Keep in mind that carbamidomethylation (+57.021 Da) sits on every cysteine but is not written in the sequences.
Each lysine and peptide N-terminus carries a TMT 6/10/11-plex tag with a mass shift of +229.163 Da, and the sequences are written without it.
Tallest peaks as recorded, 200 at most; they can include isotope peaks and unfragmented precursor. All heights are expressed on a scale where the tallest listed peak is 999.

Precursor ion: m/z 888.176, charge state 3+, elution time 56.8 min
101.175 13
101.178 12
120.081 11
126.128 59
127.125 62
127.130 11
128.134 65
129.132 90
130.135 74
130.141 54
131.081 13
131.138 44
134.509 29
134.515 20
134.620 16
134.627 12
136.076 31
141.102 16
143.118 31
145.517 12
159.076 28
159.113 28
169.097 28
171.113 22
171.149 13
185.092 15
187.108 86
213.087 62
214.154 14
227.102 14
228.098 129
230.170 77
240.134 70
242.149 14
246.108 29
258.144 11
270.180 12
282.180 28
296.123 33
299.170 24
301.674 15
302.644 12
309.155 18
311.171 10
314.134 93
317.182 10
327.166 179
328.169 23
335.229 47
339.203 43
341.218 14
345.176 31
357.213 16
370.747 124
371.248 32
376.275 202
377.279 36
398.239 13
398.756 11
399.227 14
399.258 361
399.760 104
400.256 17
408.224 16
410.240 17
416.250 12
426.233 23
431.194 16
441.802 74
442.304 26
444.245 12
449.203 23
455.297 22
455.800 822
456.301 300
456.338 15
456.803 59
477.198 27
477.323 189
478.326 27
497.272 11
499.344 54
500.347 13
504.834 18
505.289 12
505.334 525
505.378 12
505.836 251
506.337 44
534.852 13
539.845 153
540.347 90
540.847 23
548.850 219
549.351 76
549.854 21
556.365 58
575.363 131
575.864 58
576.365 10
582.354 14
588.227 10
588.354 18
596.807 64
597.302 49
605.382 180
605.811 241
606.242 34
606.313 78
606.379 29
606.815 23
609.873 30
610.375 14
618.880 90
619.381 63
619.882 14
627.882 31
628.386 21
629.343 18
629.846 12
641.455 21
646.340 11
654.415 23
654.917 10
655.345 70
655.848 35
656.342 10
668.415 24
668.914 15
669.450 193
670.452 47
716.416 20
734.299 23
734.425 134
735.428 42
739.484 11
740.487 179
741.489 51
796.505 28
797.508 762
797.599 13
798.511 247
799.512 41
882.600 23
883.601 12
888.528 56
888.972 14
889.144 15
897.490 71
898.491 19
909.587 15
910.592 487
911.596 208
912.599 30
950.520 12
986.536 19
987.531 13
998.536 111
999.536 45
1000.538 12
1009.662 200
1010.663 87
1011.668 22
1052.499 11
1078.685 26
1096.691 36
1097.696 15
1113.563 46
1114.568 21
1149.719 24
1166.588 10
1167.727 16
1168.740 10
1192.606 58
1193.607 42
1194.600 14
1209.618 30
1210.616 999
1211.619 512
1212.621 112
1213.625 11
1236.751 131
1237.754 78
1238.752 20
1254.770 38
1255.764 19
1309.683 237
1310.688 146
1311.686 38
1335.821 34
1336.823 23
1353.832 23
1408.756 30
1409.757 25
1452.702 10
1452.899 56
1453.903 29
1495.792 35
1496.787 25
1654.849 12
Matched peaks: 376.275 is y1 +K | 477.323 is y2 +T | 605.382 is y3 +Q | 734.425 is y4 +E | 897.490 is y5 +Y | 998.536 is y6 +T | 1113.563 is y7 +D | 1210.616 is y8 +P | 605.811 is y8²⁺ | 1309.683 is y9 +V | 655.345 is y9²⁺ | 1408.756 is y10 +V | 1495.792 is y11 +S | 499.344 is b3 +GLV | 556.365 is b4 +G | 669.450 is b5 +I | 740.487 is b6 +A | 797.508 is b7 +G | 910.592 is b8 +I | 1009.662 is b9 +V | 1096.691 is b10 +S | 1167.727 is b11 +A | 1254.770 is b12 +S | 1353.832 is b13 +V | 1452.899 is b14 +V | 588.354 is y3-NH3 | 716.416 is y4-H2O | 1192.606 is y8-H2O | 596.807 is y8-H2O²⁺ | 646.340 is y9-H2O²⁺ | 1078.685 is b10-H2O | 1149.719 is b11-H2O | 1236.751 is b12-H2O | 1335.821 is b13-H2O | 641.455 is a5 | 882.600 is a8 | 131.081 is int. SA-CO | 143.118 is int. GI-CO | 159.076 is int. SA | 159.113 is int. VS-CO | 169.097 is int. VS-H2O | 171.113 is int. GI | 185.092 is int. PD-CO | 187.108 is int. VS | 213.087 is int. PD | 228.098 is int. SAS-H2O | 240.134 is int. VSA-H2O | 242.149 is int. GIA | 246.108 is int. SAS | 258.144 is int. VSA | 270.180 is int. LVG | 296.123 is int. PDT-H2O | 299.170 is int. GIAG | 314.134 is int. PDT | 341.218 is int. VGIA | 345.176 is int. VSAS | 357.213 is int. GIVS | 477.198 is int. PDTY | 606.242 is int. PDTYE | 734.299 is int. PDTYEQ | 136.076 is Y immonium | 230.170 is intact tag | 126.128 is reporter ion | 127.125 is reporter ion | 127.130 is reporter ion | 128.134 is reporter ion | 129.132 is reporter ion | 130.135 is reporter ion | 130.141 is reporter ion | 131.138 is reporter ion | 377.279 is y1 iso1 | 478.326 is y2 iso1 | 500.347 is b3 iso1 | 606.313 is y8²⁺ iso1 | 606.815 is y8²⁺ iso2 | 655.848 is y9²⁺ iso1 | 670.452 is b5 iso1 | 735.428 is y4 iso1 | 741.489 is b6 iso1 | 798.511 is b7 iso1 | 799.512 is b7 iso2 | 883.601 is a8 iso1 | 898.491 is y5 iso1 | 911.596 is b8 iso1 | 912.599 is b8 iso2 | 999.536 is y6 iso1 | 1000.538 is y6 iso2 | 1010.663 is b9 iso1 | 1011.668 is b9 iso2 | 1097.696 is b10 iso1 | 1114.568 is y7 iso1 | 1168.740 is b11 iso1 | 1193.607 is y8-H2O iso1 | 1194.600 is y8-H2O iso2 | 1211.619 is y8 iso1 | 1212.621 is y8 iso2 | 1213.625 is y8 iso3 | 1237.754 is b12-H2O iso1 | 1238.752 is b12-H2O iso2 | 1255.764 is b12 iso1 | 1310.688 is y9 iso1 | 1311.686 is y9 iso2 | 1336.823 is b13-H2O iso1 | 1409.757 is y10 iso1 | 1453.903 is b14 iso1 | 1496.787 is y11 iso1
Sequences that fit:
- GLVGIAGIVSASVVPDTYEQTK (99%)
Bonds covered: 19 of 21 | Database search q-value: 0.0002 | Organism: Oceanidesulfovibrio marinus | Order not fixed by the main ion series: G1-V3

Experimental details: The sample comes from Oceanidesulfovibrio marinus. Peptides were produced with trypsin as the protease. Mass spectrometer Q Exactive Plus, fragmentation HCD.